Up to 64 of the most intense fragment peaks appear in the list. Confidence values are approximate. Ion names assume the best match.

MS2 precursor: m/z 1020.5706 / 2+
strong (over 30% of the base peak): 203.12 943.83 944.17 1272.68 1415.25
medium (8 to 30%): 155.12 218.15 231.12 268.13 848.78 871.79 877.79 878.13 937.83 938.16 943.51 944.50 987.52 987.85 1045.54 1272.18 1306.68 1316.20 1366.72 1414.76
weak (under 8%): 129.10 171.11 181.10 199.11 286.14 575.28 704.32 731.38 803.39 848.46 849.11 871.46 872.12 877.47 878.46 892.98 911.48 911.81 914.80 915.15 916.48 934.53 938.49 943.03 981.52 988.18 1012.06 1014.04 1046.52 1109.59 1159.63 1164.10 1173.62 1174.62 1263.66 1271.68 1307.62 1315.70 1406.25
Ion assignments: 892.98 y15²⁺, 731.38 b6, 1174.62 b10, 943.03 b16²⁺, 934.53 b16-NH3²⁺, 1012.06 p-NH3²⁺
Interpretation: RVNFVDVSKELEVLKQH (confidence 90%)
Modifications: none
Elemental formula: C91H150N26O27
Cleavages seen: 4 of 16
Taxon: Methanococcus maripaludis
Residues the ladder does not order: R1-V2, N3-D6, V7-E10, L11-Q16
Likely co-fragmented peptide: VMPTSPEVEKESLKESLKELVEQNDAK, charge 3, m/z 1019.87; its peaks: 218.15 y2, 231.12 b2, 575.28 y5, 704.32 y6, 803.39 y7, 1173.62 y10

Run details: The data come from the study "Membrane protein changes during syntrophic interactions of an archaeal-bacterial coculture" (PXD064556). The study covers Nitratidesulfovibrio vulgaris str. Hildenborough and Methanococcus maripaludis S2. Experimental condition: treatment: monoculture; material: whole cells; medium: CCMA medium, anaerobic, 37 °C; time: stationary phase. The proteins were cleaved with trypsin. Data were collected with HCD fragmentation on Orbitrap Exploris 480.